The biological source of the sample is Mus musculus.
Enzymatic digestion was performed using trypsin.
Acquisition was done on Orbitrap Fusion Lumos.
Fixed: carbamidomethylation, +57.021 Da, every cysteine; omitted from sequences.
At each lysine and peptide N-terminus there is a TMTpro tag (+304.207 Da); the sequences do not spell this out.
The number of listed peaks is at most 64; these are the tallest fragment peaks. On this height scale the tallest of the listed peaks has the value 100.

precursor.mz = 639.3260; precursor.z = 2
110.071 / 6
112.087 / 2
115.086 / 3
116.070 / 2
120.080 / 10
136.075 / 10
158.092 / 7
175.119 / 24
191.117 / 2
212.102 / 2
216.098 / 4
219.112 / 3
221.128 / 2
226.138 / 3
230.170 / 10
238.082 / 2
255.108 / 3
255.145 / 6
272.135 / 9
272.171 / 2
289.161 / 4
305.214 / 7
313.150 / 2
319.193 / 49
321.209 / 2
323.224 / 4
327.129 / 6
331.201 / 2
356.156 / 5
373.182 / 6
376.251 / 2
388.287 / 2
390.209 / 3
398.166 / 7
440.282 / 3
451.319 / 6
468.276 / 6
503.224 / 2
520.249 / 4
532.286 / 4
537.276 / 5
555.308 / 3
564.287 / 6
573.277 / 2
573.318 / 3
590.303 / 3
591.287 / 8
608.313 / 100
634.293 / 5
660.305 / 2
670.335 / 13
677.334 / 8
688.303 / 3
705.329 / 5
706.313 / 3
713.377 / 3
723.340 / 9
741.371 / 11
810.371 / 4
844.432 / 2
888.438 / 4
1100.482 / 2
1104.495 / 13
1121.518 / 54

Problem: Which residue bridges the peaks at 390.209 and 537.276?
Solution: The match is phenylalanine (F): gap 147.067, residue mass 147.068.

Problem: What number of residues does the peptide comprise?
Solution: It contains 8 residues.

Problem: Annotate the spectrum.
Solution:
y1 175.119
y2 289.161
y3 390.209
y4 537.276
y5 608.313
y6 723.340
y7 810.371
b1 468.276
b2 555.308
b3 670.335
b4 741.371
b5 888.438
y1-NH3 158.092
y2-NH3 272.135
y3-NH3 373.182
y4-NH3 520.249
y5-H2O 590.303
y5-NH3 591.287
y6-H2O 705.329
y6-NH3 706.313
a1 440.282
a4 713.377
int. AF-CO 191.117
int. TN 216.098
int. AF 219.112
immonium R-NH3 112.087
immonium F 120.080
immonium Y 136.075
cleaved tag 305.214

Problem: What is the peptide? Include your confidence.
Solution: YSN(+0.98)AFTNR
Chance of being right: 0.99

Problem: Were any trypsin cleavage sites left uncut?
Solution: None.

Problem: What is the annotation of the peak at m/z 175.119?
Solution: m/z 175.119 is due to y1, that is, the last residue (R), charge 1+.